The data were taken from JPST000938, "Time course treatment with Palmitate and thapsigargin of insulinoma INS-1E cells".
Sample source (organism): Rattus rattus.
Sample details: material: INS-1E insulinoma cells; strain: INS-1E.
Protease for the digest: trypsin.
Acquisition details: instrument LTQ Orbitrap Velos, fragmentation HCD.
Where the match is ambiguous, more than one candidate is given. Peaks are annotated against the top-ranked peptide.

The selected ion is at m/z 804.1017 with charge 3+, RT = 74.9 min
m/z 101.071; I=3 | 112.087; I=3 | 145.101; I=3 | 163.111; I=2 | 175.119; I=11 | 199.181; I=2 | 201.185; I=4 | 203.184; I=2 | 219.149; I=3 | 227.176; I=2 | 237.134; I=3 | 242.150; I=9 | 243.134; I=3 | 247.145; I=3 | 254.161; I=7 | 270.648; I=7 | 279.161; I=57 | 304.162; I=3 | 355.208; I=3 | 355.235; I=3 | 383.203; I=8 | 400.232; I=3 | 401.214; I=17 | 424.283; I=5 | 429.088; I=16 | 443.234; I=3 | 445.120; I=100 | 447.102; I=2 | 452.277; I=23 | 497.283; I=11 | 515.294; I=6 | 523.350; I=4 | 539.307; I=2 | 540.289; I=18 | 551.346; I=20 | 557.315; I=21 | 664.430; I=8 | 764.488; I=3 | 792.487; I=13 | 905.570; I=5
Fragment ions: 175.119 = y1 +R; 304.162 = y2 +E; 557.315 = y4 +PR; 279.161 = y4++; 452.277 = b1 +(+304.21)-F; 551.346 = b2 +V; 664.430 = b3 +L; 792.487 = b4 +Q; 905.570 = b5 +L; 443.234 = y3-NH3; 539.307 = y4-H2O; 540.289 = y4-NH3; 270.648 = y4-NH3++; 424.283 = a1; 523.350 = a2; 764.488 = a4; 199.181 = internal LL-CO; 227.176 = internal LL; 242.150 = internal LQ; 243.134 = internal LE; 254.161 = internal PR; 355.235 = internal LQL; 383.203 = internal PRE; 101.071 = immonium Q; 112.087 = immonium R-NH3
First choice: (+304.21)-FVLQLLELFDSEDPRER
Probability correct: 99%
Lower-ranked matches: none in contention
Mods: an iTRAQ 8-plex tag on the N-terminus; Calculated monoisotopic mass: 2409.2847 Da; Matched intensity: 58%; Measured neutral mass: 2409.283 Da; Order taken from the database: L6-D13, P14-R15